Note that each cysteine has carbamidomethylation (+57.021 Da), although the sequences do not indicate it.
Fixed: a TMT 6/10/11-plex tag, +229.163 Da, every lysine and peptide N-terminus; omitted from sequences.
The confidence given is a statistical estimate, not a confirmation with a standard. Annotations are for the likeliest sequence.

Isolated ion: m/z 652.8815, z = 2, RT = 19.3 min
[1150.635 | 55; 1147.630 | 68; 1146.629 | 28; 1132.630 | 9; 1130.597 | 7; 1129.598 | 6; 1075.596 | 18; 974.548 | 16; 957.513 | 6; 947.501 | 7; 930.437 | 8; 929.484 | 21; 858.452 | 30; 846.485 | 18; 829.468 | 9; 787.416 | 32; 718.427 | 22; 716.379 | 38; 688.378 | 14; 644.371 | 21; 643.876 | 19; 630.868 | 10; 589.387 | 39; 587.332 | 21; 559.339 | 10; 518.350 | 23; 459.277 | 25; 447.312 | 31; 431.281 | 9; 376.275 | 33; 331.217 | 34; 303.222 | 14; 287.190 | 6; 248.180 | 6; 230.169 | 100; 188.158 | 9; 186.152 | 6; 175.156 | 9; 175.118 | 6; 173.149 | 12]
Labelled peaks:
y1: 376.28
y2: 447.31
y3: 518.35
y4: 589.39
y5: 718.43
y6: 846.49
y7: 974.55
b1: 331.22
b2: 459.28
b3: 587.33
b4: 716.38
b5: 787.42
b6: 858.45
b7: 929.48
y6-NH3: 829.47
y7-NH3: 957.51
a1: 303.22
a2: 431.28
a3: 559.34
a4: 688.38
precursor-H2O 2+: 643.88
precursor-NH3 2+: 644.37
whole tag: 230.17
Top hit: TQQEAAAK - very high, 99%
Error: -1.3 ppm; Intensity explained: 68%; Backbone bonds with an ion: 7 of 7; Precursor neutral mass: 1303.748 Da

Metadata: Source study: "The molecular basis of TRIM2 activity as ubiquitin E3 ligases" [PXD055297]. Species listed for the study: Homo sapiens and Mus musculus. Experimental condition: method: TMT isobaric labelling, high pH reversed-phase fractionation, nanoLC-MS/MS DDA; fraction: fraction 7. The protease here was trypsin. Fragmentation type: HCD.